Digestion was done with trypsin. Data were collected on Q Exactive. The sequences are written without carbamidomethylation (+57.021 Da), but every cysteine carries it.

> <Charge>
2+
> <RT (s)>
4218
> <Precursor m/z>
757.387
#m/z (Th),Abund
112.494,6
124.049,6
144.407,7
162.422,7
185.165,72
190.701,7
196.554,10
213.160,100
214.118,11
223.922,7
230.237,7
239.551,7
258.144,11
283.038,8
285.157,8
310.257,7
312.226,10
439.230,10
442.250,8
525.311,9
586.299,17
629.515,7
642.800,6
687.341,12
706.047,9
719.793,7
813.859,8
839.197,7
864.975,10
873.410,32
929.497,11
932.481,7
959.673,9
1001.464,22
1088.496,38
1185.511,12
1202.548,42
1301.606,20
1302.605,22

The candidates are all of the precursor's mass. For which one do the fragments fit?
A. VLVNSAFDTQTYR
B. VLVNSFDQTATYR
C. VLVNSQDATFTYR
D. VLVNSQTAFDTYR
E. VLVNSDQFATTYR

Answer: C
The b and y ions that match come to 7 for A, 7 for B, 10 for C, 8 for D and 7 for E.

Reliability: secure, 99%
Peak assignments:
m/z 439.230: y3+
m/z 586.299: y4+
m/z 687.341: y5+
m/z 873.410: y7+
m/z 1001.464: y8+
m/z 1088.496: y9+
m/z 1202.548: y10+
m/z 1301.606: y11+
m/z 213.160: b2+
m/z 312.226: b3+
m/z 1185.511: y10-NH3+
m/z 642.800: y11-NH3++
m/z 185.165: a2+
m/z 214.118: int. VN
m/z 1302.605: y11+ 13C